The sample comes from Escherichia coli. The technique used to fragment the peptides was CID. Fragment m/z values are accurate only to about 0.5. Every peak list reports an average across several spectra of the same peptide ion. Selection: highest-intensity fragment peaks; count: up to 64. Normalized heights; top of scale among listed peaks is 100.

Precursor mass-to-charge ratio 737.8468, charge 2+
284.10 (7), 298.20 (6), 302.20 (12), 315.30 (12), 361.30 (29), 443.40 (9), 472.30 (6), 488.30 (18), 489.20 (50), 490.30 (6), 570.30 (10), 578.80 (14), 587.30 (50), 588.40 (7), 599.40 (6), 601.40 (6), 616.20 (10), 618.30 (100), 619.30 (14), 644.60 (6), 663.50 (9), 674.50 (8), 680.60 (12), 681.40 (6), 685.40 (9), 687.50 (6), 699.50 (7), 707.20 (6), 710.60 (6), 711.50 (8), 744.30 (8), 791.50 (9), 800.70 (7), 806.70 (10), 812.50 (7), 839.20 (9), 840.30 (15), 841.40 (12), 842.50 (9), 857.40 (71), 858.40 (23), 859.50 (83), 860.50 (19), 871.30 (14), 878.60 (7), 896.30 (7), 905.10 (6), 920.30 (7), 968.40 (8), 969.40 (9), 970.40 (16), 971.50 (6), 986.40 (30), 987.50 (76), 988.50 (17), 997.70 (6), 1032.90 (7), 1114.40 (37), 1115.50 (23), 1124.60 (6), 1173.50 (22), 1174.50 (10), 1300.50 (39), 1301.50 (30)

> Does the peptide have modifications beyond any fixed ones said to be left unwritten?
Modifications to report: none.

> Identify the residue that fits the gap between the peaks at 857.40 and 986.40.
Gap 129.00: glutamate (E), residue mass 129.04.

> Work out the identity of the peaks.
y2 +WR = 361.30, y3 +Q = 489.20, y4 +E = 618.30, y6 +QI = 859.50, y7 +Q = 987.50, y8 +W = 1173.50, y8++ = 587.30, y9++ +W = 680.60, b2 +DW = 302.20, b3 +W = 488.30, b4 +Q = 616.20, b5 +Q = 744.30, b6 +I = 857.40, b7 +E = 986.40, b8 +Q = 1114.40, b9 +W = 1300.50, y3-NH3 = 472.30, y4-NH3 = 601.40, y7-NH3 = 970.40, b2-H2O = 284.10, b4-NH3 = 599.40, b6-NH3 = 840.30, b7-H2O = 968.40, b7-NH3 or y7-H2O = 969.40, y3 M+1 = 490.30, y4 M+1 = 619.30, b6 M+1 = 858.40, y6 M+1 = 860.50, y7-NH3 M+1 = 971.50, y7 M+1 = 988.50, b8 M+1 = 1115.50, y8 M+1 = 1174.50, b9 M+1 = 1301.50

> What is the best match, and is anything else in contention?
DWWQQIEQWR
ID confidence: confident, 99%
Other candidates: none

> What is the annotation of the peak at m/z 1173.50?
The peak at m/z 1173.50 comes from y8, that is, the last 8 residues (WQQIEQWR), charge 1+.

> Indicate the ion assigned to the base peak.
m/z 618.30, ion y4, the last 4 residues (EQWR), charge 1+.

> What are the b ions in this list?
b2, b3, b4, b5, b6, b7, b8 and b9.